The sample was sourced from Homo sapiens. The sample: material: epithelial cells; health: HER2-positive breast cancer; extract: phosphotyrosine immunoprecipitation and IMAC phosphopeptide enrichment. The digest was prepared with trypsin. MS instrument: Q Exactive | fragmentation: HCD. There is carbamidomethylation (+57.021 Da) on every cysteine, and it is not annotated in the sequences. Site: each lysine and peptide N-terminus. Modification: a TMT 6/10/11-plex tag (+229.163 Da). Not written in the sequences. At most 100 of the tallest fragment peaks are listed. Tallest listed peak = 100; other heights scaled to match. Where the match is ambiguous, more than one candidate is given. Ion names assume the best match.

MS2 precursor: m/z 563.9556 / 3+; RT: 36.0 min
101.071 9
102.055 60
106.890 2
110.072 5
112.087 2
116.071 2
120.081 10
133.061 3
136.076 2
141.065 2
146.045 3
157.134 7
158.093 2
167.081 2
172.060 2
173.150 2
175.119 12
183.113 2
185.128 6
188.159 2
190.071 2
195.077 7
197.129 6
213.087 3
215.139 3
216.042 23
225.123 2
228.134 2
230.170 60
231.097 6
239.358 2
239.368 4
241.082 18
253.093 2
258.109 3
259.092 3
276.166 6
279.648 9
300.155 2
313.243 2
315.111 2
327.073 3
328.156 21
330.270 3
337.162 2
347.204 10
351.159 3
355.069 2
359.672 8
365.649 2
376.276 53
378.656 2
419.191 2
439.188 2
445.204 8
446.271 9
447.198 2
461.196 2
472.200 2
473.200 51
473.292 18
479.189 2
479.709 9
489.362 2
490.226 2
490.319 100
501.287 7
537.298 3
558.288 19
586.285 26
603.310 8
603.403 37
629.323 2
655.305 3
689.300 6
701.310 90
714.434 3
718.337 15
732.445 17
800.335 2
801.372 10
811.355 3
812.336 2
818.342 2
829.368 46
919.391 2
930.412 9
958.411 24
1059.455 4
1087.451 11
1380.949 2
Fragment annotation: 490.319 is y2; 701.310 is b3; 230.170 is intact tag; 102.055 is Imm-E; 376.276 is y1; 473.200 is b1; 829.368 is b4; 603.403 is y3; 586.285 is b2; 958.411 is b5; 216.042 is Imm-Y(ph); 473.292 is y2-NH3; 241.082 is int EE-H2O; 732.445 is y4; 1087.451 is b6; 801.372 is a4; 101.071 is Imm-Q; 930.412 is a5; 445.204 is a1; 231.097 is int EE-CO; 1059.455 is a6; 714.434 is y4-H2O; 258.109 is int QE; 811.355 is b4-H2O; 259.092 is int EE; 812.336 is b4-NH3; 228.134 is int LN; 136.076 is Imm-Y
Sequences that fit:
1. Y(ph)IDQEELNK 99%
Error: +1.3 ppm | Share of listed intensity explained: 71% | Bond coverage: 8 of 8 | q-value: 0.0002 | Residues whose order the peaks leave open: none